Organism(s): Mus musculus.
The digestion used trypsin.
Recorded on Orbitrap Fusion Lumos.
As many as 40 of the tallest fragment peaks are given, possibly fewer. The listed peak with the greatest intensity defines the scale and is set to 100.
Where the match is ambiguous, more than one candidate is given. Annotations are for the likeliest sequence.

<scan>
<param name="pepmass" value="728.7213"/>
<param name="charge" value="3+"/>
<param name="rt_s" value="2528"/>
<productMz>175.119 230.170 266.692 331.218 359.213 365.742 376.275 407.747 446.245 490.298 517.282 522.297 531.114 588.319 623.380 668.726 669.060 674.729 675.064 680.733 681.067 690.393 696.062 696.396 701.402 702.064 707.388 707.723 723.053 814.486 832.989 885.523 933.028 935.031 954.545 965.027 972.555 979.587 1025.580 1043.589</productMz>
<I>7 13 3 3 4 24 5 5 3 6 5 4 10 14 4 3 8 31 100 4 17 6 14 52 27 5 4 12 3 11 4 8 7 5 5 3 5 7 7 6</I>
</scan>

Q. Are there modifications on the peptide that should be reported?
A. Yes. Modification entry: a TMT 6/10/11-plex tag on the N-terminus, oxidation on M11, phosphorylation on S12 and a TMT 6/10/11-plex tag on K15.

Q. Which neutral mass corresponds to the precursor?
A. First m/z − 1.00728, then × 3: 2183.142 Da.

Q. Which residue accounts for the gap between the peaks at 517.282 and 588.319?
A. The observed gap, 71.037, agrees with the residue mass of alanine (A), 71.037.

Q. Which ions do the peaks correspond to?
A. b5 = 701.402 | y4++ = 365.742 | precursor-H3PO4+++ = 696.062 | b4 = 588.319 | intact tag = 230.170 | b6 = 814.486 | b7 = 885.523 | b9-H2O = 1025.580 | y1 = 175.119 | b9 = 1043.589 | b8 = 972.555 | b3 = 517.282 | b8-H2O = 954.545 | y7-H3PO4++ = 522.297 | b1 = 359.213 | precursor-CH4SO+++ = 707.388 | y2++ = 266.692 | a1 = 331.218 | b2 = 446.245

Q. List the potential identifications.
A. (+229.16)-ESAALLASAPM(+15.99)S(+79.97)PTK(+229.16)R, probable

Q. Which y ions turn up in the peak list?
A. y1, y2 and y4.